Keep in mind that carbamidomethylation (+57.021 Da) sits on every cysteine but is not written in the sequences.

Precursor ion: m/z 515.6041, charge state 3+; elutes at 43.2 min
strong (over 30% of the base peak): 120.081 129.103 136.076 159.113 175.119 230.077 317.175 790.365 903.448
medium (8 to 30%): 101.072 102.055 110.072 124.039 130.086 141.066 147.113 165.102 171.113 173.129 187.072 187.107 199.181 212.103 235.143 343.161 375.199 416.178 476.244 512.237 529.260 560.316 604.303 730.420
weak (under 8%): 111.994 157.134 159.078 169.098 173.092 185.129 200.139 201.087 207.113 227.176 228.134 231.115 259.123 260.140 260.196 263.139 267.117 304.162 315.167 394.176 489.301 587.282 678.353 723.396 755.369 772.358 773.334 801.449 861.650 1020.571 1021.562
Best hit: SVDNLIIGEQTAER
ID confidence: 99%
Precursor error: +4.1 ppm
Matched intensity: 35%
From protein: Cell shape-determining protein MreB (mreB, S6A8Q9)
Residues: 197-210
Peak annotations: 101.07 -> Q immonium; 102.06 -> E immonium; 159.11 -> a2; 169.10 -> b2-18; 175.12 -> y1; 187.11 -> b2; 304.16 -> y2; 343.16 -> internal DNL; 375.20 -> y3; 416.18 -> b4; 476.24 -> y4; 512.24 -> b5-17; 529.26 -> b5; 587.28 -> y5-17; 604.30 -> y5; 772.36 -> y7-18; 773.33 -> y7-17; 790.37 -> y7; 903.45 -> y8

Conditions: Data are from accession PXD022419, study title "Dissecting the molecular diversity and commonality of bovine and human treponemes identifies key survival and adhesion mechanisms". Recorded for this sample: organism: Treponema pedis; material: cell pellet. The protease used was trypsin. Acquisition instrument: Q Exactive.